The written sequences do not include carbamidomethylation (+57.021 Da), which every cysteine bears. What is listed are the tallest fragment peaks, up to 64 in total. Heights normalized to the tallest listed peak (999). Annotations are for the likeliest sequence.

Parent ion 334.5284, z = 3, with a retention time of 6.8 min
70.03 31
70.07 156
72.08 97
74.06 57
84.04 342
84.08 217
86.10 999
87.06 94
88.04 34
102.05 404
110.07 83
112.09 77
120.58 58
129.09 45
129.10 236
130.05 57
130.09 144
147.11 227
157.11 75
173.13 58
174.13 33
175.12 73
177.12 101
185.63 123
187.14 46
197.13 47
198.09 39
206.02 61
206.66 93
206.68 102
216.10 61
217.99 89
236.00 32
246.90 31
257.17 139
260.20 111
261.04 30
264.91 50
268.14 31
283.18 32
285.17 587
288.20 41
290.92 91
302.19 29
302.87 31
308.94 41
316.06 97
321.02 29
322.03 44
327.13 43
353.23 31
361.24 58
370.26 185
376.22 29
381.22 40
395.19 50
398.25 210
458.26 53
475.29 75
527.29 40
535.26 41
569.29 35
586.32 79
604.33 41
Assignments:
m/z 147.11: y1+ +K
m/z 74.06: y1++
m/z 260.20: y2+ +L
m/z 361.24: y3+ +T
m/z 475.29: y4+ +N
m/z 604.33: y5+ +E
m/z 285.17: b2+ +RQ
m/z 398.25: b3+ +I
m/z 527.29: b4+ +E
m/z 129.10: y1-H2O+
m/z 130.09: y1-NH3+
m/z 458.26: y4-NH3+
m/z 586.32: y5-H2O+
m/z 268.14: b2-NH3+
m/z 381.22: b3-NH3+
m/z 257.17: a2+
m/z 370.26: a3+
m/z 198.09: internal NT-H2O
m/z 216.10: internal NT
m/z 84.04: immonium E-H2O
m/z 84.08: immonium K-NH3
m/z 86.10: immonium L/I
m/z 87.06: immonium N
m/z 102.05: immonium E
m/z 112.09: immonium R-NH3
Matches:
#1 RQIENTLK, probability 99%
PTMs: none
Elemental formula: C42H76N14O14
Calculated mass: 1000.5665 Da
Precursor mass error: -3.2 ppm
Share of listed intensity explained: 67%
Protein's organism: Mus musculus
Observed mass: 1000.563 Da

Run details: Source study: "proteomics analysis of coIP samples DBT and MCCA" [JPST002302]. Species of origin: Mus musculus. Recorded for this sample: treatment: anti-MCCA antibody pull-down. The digestion used trypsin. The instrument was Q Exactive, and the fragmentation method was HCD.